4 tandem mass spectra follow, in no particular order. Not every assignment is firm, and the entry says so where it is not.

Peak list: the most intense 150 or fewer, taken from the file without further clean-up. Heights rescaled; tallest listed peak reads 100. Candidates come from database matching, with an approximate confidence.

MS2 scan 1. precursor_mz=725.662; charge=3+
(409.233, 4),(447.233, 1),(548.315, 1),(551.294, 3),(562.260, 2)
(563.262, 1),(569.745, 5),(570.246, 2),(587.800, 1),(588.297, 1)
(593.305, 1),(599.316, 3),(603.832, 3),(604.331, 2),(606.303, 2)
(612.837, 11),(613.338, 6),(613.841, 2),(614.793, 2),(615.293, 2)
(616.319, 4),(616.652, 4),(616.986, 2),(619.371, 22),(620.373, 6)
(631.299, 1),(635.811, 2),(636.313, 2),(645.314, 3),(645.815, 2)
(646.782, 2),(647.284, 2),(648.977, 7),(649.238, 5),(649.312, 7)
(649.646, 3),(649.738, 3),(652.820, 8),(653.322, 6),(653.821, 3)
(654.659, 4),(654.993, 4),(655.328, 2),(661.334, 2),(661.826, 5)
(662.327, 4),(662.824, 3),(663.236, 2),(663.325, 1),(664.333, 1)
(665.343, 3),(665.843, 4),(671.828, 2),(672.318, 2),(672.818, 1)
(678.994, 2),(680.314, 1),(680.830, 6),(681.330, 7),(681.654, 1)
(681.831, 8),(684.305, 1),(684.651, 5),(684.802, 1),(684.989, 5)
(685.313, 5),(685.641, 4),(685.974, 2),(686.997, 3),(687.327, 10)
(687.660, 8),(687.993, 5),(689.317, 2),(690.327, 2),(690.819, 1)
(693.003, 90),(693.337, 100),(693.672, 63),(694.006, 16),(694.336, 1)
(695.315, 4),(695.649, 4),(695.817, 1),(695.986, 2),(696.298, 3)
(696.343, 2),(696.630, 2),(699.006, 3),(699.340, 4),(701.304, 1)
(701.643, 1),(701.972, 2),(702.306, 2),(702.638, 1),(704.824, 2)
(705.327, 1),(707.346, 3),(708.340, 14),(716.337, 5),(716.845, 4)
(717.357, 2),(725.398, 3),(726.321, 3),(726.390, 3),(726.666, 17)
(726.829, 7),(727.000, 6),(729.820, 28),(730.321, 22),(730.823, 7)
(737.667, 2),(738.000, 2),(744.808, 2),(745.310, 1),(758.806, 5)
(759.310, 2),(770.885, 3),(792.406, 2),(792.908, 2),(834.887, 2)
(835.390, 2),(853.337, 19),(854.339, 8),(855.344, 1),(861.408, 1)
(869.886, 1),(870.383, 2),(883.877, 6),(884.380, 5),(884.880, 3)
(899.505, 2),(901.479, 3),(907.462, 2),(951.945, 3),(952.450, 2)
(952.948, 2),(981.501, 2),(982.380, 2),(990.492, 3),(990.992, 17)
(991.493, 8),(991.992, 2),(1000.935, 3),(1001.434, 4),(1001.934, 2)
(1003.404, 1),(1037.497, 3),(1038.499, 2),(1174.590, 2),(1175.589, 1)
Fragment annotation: 409.233 is y3 | 619.371 is y5 | 1037.497 is y9 | 661.826 is y11++ | 615.293 is y15+++ | 648.977 is y16+++ | 853.337 is b7 | 982.380 is b8 | 569.745 is b9++ | 646.782 is b11++ | 695.315 is b12++ | 883.877 is b15++ | 1000.935 is b17++ | 548.315 is y10-H3PO4++ | 588.297 is y10-H2O++ | 612.837 is y11-H3PO4++ | 652.820 is y11-H2O++ | 729.820 is b13-H3PO4++ | 834.887 is b15-H3PO4++ | 951.945 is b17-H3PO4++ | 693.003 is precursor-H3PO4+++ | 570.246 is b9++ isotope | 613.338 is y11-H3PO4++ isotope | 613.841 is y11-H3PO4++ 2nd isotope | 620.373 is y5 isotope | 647.284 is b11++ isotope | 649.312 is y16+++ isotope | 649.646 is y16+++ 2nd isotope | 653.322 is y11-H2O++ isotope | 653.821 is y11-H2O++ 2nd isotope | 662.327 is y11++ isotope | 662.824 is y11++ 2nd isotope | 663.325 is y11++ 3rd isotope | 693.337 is precursor-H3PO4+++ isotope | 693.672 is precursor-H3PO4+++ 2nd isotope | 694.006 is precursor-H3PO4+++ 3rd isotope | 695.817 is b12++ isotope | 730.321 is b13-H3PO4++ isotope | 730.823 is b13-H3PO4++ 2nd isotope | 835.390 is b15-H3PO4++ isotope | 854.339 is b7 isotope | 855.344 is b7 2nd isotope | 884.380 is b15++ isotope | 884.880 is b15++ 2nd isotope | 952.450 is b17-H3PO4++ isotope | 952.948 is b17-H3PO4++ 2nd isotope | 1001.434 is b17++ isotope | 1001.934 is b17++ 2nd isotope | 1038.499 is y9 isotope
Sequences that fit:
* DDTSRYDERPGPS[Phospho]PLPHR | 99%
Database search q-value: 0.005 | Taxon: Mus musculus

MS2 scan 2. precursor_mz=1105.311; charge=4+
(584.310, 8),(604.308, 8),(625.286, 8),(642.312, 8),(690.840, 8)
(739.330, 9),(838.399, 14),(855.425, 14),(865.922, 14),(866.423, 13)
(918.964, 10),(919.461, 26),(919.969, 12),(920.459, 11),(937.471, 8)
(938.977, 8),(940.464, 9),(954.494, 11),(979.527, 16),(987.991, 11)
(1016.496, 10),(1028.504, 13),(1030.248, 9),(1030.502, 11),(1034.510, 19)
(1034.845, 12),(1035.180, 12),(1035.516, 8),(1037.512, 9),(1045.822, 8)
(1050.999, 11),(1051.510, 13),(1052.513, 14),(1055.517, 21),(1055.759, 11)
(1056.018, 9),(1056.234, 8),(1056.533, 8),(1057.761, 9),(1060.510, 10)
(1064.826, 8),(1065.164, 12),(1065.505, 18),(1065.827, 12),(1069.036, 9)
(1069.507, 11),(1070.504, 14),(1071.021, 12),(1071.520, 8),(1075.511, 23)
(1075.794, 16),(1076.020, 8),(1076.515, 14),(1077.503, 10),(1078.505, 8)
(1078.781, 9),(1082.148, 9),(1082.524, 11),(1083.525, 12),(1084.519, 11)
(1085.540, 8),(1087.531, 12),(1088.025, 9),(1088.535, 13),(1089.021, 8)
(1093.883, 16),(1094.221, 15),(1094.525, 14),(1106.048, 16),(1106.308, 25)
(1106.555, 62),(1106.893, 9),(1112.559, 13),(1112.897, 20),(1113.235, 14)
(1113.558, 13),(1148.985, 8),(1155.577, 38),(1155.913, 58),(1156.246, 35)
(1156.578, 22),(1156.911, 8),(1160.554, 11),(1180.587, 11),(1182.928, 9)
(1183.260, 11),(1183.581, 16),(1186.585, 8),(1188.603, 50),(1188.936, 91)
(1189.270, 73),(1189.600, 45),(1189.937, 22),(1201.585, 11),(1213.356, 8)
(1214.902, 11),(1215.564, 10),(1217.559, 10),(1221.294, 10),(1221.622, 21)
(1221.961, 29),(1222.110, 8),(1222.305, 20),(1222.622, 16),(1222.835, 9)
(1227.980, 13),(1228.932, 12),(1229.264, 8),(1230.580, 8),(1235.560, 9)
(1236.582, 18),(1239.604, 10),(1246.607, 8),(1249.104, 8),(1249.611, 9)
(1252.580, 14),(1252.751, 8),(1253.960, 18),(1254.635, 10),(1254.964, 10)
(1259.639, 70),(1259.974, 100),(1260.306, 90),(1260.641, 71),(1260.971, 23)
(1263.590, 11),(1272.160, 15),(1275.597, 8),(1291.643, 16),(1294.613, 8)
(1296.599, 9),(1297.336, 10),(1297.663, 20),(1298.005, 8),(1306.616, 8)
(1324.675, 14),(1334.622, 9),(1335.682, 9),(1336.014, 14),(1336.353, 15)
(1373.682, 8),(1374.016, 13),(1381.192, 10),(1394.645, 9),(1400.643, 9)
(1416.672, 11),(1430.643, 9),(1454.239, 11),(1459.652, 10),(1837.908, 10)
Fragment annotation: 1837.908 is y16 | 919.461 is y16++ | 987.991 is y17++ | 1037.512 is y18++ | 1454.239 is y26++ | 1112.559 is y30+++ | 1155.577 is y31+++ | 1188.603 is y32+++ | 1259.639 is y34+++ | 1297.336 is y35+++ | 1373.682 is y37+++ | 642.312 is b6 | 855.425 is b8 | 954.494 is b9 | 1083.525 is b10 | 1028.504 is y18-H2O++ | 1085.540 is y19-NH3++ | 1272.160 is y23-NH3++ | 625.286 is b6-NH3 | 739.330 is b7-NH3 | 838.399 is b8-NH3 | 937.471 is b9-NH3 | 1236.582 is b12-H2O | 919.969 is y16++ isotope | 1084.519 is b10 isotope | 1112.897 is y30+++ isotope | 1113.235 is y30+++ 2nd isotope | 1155.913 is y31+++ isotope | 1156.246 is y31+++ 2nd isotope | 1156.578 is y31+++ 3rd isotope | 1188.936 is y32+++ isotope | 1189.270 is y32+++ 2nd isotope | 1189.600 is y32+++ 3rd isotope | 1259.974 is y34+++ isotope | 1260.306 is y34+++ 2nd isotope | 1260.641 is y34+++ 3rd isotope | 1297.663 is y35+++ isotope | 1298.005 is y35+++ 2nd isotope | 1374.016 is y37+++ isotope
Sequences that fit:
* LGEDNINVVEGNEQFISASKSIVHPSYNSNTLNN[Deamidated]DIMLIK | 20%
* LGEDNINVVEGNEQFISASKSIVHPSYNSN[Deamidated]TLNNDIMLIK | 20%
* LGEDNINVVEGNEQFISASKSIVHPSYN[Deamidated]SNTLNNDIMLIK | 20%
* LGEDNINVVEGNEQFISASKSIVHPSYNSNTLN[Deamidated]NDIMLIK | 15%
These differ only in where the modification sits.

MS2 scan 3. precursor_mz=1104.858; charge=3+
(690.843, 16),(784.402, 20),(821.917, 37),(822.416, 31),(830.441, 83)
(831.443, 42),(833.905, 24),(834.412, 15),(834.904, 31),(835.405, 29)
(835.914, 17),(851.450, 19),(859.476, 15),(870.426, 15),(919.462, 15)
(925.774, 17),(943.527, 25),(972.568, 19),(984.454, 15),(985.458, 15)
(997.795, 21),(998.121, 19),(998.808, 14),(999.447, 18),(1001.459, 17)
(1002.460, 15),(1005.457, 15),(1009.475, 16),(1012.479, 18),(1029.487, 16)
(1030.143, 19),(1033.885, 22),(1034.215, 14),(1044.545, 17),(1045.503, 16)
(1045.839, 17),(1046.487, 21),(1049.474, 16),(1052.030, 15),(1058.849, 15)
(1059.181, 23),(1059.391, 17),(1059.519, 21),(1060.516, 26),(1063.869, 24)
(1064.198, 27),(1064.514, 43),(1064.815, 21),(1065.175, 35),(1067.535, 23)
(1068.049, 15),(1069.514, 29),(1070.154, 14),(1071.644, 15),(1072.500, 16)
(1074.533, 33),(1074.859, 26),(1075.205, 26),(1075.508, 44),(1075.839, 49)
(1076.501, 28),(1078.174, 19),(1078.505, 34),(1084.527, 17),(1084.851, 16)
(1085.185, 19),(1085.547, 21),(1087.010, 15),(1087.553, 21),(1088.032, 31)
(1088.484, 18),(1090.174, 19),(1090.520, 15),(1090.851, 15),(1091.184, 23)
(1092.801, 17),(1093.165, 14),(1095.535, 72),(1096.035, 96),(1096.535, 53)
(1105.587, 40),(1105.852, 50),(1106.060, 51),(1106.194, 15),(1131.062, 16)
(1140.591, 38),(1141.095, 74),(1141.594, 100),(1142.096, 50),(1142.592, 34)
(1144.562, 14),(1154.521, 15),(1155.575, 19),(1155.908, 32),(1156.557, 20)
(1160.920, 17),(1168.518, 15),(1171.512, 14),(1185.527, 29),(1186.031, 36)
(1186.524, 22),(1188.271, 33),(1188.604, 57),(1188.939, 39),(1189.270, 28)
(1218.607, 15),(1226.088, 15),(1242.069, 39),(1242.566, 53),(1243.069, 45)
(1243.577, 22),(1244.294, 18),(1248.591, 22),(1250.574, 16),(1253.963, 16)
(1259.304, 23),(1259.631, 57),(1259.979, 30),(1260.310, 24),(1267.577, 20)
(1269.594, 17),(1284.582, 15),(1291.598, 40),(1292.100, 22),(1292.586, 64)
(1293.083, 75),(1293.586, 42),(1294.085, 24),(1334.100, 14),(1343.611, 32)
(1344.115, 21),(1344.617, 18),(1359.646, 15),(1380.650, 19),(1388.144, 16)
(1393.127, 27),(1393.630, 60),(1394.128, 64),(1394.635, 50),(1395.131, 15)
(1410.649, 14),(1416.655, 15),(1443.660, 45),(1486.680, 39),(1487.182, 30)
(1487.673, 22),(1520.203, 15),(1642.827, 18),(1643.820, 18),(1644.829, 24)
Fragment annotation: 830.441 is y7 | 943.527 is y8 | 784.402 is y13++ | 870.426 is y15++ | 1292.586 is y22++ | 1393.630 is y24++ | 1486.680 is y26++ | 1185.527 is b21++ | 1242.069 is b22++ | 1334.100 is y23-H2O++ | 831.443 is y7 isotope | 1186.031 is b21++ isotope | 1186.524 is b21++ 2nd isotope | 1242.566 is b22++ isotope | 1243.069 is b22++ 2nd isotope | 1243.577 is b22++ 3rd isotope | 1293.083 is y22++ isotope | 1293.586 is y22++ 2nd isotope | 1294.085 is y22++ 3rd isotope | 1394.128 is y24++ isotope | 1394.635 is y24++ 2nd isotope | 1395.131 is y24++ 3rd isotope | 1487.182 is y26++ isotope | 1487.673 is y26++ 2nd isotope
Sequences that fit:
* LNLSVTTPYNADFDGDEMNLHLPQSLETR, carrying a sodium ion in place of a proton (+21.982 Da) at an undetermined site | 40%

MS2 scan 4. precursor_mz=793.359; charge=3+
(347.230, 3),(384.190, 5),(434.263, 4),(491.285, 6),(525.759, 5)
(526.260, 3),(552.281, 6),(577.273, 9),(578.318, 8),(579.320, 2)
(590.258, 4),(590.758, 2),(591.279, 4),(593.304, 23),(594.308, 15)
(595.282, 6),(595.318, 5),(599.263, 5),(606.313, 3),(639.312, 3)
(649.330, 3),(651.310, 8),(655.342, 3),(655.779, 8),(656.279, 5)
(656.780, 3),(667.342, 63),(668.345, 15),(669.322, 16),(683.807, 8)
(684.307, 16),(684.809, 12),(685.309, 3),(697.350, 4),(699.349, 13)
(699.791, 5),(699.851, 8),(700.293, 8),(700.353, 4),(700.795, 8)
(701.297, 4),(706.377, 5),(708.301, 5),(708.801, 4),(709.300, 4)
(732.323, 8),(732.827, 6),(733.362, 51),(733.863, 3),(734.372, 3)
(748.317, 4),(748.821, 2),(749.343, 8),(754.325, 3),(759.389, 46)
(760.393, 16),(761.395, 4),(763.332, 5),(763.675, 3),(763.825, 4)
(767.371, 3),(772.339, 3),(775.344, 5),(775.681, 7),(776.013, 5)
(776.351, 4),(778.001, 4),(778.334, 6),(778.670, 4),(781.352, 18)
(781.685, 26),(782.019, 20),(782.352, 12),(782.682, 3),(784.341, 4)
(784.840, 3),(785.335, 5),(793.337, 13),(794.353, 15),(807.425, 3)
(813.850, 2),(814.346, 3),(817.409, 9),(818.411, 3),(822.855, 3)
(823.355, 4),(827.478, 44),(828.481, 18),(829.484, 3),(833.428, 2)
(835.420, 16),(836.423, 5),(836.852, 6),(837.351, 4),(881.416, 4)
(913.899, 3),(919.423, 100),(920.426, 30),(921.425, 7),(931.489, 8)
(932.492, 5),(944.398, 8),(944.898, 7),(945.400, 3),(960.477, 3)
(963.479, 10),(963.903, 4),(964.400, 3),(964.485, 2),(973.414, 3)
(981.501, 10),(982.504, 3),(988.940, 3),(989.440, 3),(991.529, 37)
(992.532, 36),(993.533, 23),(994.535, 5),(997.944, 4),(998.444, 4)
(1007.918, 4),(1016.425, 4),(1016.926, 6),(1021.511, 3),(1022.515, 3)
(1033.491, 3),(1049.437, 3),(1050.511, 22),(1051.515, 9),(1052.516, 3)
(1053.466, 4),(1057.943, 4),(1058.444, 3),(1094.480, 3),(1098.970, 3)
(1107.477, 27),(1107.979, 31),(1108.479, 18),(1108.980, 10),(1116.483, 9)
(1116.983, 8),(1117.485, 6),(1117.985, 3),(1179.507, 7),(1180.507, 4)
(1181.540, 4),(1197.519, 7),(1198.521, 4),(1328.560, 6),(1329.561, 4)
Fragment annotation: 347.230 is y3 | 434.263 is y4 | 491.285 is y5 | 578.318 is y6 | 706.377 is y7 | 835.420 is y8 | 963.479 is y9 | 1050.511 is y10 | 525.759 is y10++ | 591.279 is y11++ | 913.899 is y19++ | 997.944 is y21++ | 384.190 is b4 | 552.281 is b6 | 639.312 is b7 | 767.371 is b9 | 881.416 is b10 | 1053.466 is b12 | 1197.519 is b14 | 1328.560 is b15 | 817.409 is y8-H2O | 1033.491 is y10-NH3 | 988.940 is y21-H2O++ | 1179.507 is b14-H2O | 526.260 is y10++ isotope | 579.320 is y6 isotope | 818.411 is y8-H2O isotope | 836.423 is y8 isotope | 964.485 is y9 isotope | 989.440 is y21-H2O++ isotope | 998.444 is y21++ isotope | 1051.515 is y10 isotope | 1052.516 is y10 2nd isotope | 1180.507 is b14-H2O isotope | 1198.521 is b14 isotope | 1329.561 is b15 isotope
Sequences that fit:
* APNTPASGANGDGSMSQT[Formyl]QSGSTVK | 90%
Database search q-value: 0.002 | Taxon: Achromobacter lyticus

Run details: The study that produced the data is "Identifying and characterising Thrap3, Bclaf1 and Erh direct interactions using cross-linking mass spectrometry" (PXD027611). Derived from Mus musculus. Experimental condition: strain: mouse embryonic stem cells; material: nuclear extract; treatment: DSSO cross-linking; extract: anti-ARID1A immunoprecipitation, high-pH reversed-phase fractionated. enzyme=trypsin. How were the spectra acquired? On Orbitrap Fusion Lumos, using CID.